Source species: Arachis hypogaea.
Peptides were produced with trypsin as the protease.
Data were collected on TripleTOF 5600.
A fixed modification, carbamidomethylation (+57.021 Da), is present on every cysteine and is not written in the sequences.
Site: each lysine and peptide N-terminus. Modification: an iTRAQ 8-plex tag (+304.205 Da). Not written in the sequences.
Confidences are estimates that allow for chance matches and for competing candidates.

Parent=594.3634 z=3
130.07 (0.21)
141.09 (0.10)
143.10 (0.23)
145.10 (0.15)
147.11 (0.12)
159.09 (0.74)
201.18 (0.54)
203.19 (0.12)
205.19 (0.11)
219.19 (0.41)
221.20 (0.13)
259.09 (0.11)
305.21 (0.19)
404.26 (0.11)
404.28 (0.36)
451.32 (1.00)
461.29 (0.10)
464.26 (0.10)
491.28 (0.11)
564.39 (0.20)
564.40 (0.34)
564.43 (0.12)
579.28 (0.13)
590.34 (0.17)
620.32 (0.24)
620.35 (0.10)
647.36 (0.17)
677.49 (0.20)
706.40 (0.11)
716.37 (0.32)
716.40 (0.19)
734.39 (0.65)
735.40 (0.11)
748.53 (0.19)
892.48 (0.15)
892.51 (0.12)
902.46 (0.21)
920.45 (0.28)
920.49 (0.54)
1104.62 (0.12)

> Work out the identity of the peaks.
y1 +K 451.32, y2 +I 564.40, y3 +L 677.49, y4 +A 748.53, b1 +V 404.28, b3 +GE 590.34, b4 +G 647.36, b5 +S 734.39, b6 +W 920.49, b6-18 902.46, a6 892.48, Imm-W 159.09, tag ion 305.21

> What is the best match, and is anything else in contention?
{"VGEGSWIALIK": "99%"}

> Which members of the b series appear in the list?
b1, b3, b4, b5 and b6.